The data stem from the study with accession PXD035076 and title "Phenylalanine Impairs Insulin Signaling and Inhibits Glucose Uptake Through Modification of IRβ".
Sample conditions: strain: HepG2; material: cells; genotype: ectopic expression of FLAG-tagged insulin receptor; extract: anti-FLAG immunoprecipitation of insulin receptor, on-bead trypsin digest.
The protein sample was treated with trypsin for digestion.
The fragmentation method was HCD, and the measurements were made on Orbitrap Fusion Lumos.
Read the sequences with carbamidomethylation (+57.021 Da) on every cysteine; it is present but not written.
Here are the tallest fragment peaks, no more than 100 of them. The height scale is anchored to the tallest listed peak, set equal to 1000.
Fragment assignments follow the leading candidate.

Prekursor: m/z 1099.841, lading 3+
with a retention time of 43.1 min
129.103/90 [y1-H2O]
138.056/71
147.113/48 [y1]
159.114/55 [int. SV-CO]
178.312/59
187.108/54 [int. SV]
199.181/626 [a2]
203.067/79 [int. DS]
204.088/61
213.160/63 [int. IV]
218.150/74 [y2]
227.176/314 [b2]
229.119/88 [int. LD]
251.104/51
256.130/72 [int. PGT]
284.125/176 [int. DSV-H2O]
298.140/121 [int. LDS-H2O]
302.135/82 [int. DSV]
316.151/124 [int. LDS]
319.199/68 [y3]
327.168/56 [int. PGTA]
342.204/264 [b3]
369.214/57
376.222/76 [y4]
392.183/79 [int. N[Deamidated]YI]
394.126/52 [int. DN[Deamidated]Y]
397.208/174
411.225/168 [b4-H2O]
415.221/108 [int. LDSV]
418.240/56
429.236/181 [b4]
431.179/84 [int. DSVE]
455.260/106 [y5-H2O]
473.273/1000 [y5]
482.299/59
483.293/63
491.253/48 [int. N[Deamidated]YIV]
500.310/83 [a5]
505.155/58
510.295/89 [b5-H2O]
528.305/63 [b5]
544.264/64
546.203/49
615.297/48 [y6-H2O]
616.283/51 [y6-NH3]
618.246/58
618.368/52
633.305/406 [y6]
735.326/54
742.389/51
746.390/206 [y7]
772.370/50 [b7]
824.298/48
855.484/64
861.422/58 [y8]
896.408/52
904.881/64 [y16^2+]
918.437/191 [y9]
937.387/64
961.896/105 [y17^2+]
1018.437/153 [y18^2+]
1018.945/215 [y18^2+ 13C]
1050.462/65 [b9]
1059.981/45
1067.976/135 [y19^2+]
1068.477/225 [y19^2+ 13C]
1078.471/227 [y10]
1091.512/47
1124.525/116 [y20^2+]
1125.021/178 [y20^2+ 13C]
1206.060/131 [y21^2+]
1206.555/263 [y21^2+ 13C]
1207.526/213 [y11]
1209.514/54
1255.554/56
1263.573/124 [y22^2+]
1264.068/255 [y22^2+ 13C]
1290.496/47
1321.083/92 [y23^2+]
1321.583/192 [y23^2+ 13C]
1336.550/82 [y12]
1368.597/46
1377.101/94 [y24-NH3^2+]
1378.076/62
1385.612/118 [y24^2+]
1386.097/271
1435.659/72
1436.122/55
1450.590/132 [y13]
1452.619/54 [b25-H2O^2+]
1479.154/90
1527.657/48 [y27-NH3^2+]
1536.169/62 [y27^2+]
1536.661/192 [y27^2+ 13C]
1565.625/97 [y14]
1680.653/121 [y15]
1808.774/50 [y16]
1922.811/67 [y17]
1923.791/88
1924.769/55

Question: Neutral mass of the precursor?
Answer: Subtract 1.00728 from the m/z and multiply the result by 3: 3296.501 Da.

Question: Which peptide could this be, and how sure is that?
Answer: ILDSVEDN[Deamidated]YIVLNKDDNEECGDICPGTAK (good, 85%)

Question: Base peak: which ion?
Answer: The peak at m/z 473.273 is assigned to y5, which represents the last 5 residues (PGTAK), charge 1+.

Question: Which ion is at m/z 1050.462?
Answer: mz=1050.462; ion=b9; description=the first 9 residues (ILDSVEDNY), charge 1+

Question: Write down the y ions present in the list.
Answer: y1, y2, y3, y4, y5, y6, y7, y8, y9, y10, y11, y12, y13, y14, y15, y16, y17, y18, y19, y20, y21, y22, y23, y24 and y27.

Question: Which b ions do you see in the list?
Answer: b2, b3, b4, b5, b7 and b9.